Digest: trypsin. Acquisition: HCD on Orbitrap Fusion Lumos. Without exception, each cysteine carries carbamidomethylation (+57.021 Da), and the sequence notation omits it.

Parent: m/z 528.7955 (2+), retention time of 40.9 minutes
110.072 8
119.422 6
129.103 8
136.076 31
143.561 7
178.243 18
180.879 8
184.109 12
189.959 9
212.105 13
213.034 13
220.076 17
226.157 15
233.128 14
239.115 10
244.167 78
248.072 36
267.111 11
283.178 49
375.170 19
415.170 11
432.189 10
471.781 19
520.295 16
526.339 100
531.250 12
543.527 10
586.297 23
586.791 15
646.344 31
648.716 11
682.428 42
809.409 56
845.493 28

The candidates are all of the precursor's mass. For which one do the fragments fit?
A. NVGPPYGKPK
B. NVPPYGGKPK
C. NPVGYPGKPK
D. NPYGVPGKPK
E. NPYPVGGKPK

It's D: NPYGVPGKPK. b and y ions matched: 2 for A, 2 for B, 6 for C, 9 for D and 6 for E.

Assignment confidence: very strong
Labelled peaks: 129.103 -> y1-H2O | 136.076 -> imm. Y | 184.109 -> a2 | 212.105 -> b2 | 226.157 -> y2-H2O | 244.167 -> y2 | 283.178 -> int. PGK | 375.170 -> b3 | 415.170 -> b4-NH3 | 432.189 -> b4 | 471.781 -> y9²⁺ | 520.295 -> prec-NH3²⁺ | 526.339 -> y5 | 531.250 -> b5 | 682.428 -> y7 | 845.493 -> y8